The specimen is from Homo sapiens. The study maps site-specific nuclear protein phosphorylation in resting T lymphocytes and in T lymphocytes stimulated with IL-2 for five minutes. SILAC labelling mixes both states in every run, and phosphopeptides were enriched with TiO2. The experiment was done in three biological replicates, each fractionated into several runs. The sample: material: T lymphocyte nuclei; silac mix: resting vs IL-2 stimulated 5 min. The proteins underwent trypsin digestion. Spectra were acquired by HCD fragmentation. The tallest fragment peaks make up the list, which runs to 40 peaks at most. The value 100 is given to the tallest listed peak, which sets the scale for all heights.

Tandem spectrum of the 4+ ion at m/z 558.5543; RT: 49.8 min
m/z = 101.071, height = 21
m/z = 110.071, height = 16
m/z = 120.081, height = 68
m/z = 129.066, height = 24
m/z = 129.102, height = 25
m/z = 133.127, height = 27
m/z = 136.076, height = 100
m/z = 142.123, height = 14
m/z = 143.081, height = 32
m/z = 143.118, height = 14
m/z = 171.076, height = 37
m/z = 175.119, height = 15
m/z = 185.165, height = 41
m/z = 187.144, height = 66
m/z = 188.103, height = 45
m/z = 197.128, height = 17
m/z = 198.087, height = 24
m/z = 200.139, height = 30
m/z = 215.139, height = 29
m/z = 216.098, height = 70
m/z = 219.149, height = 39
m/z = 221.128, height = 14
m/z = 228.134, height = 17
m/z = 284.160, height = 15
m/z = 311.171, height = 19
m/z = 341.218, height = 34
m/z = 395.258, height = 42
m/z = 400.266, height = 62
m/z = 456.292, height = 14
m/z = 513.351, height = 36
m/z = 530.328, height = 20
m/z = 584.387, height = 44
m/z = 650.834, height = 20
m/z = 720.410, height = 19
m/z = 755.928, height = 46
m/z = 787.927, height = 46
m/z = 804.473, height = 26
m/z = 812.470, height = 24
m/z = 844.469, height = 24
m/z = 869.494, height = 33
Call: NTLTNIAM[Oxidation]RPGLEGYALPRK
Confidence: strong
Close rivals: none found
Modifications: oxidation on M8 | Theoretical neutral mass: 2230.1892 Da | Intensity explained: 45% | Cleavages seen: 7 of 19
Peak annotations:
* 400.266 = y3+
* 513.351 = y4+
* 584.387 = y5+
* 804.473 = y7+
* 787.927 = y14++
* 844.469 = y15++
* 216.098 = b2+
* 129.102 = y1-H2O+
* 755.928 = y14-CH4SO++
* 812.470 = y15-CH4SO++
* 198.087 = b2-H2O+
* 311.171 = b3-H2O+
* 188.103 = a2+
* 136.076 = imm(Y)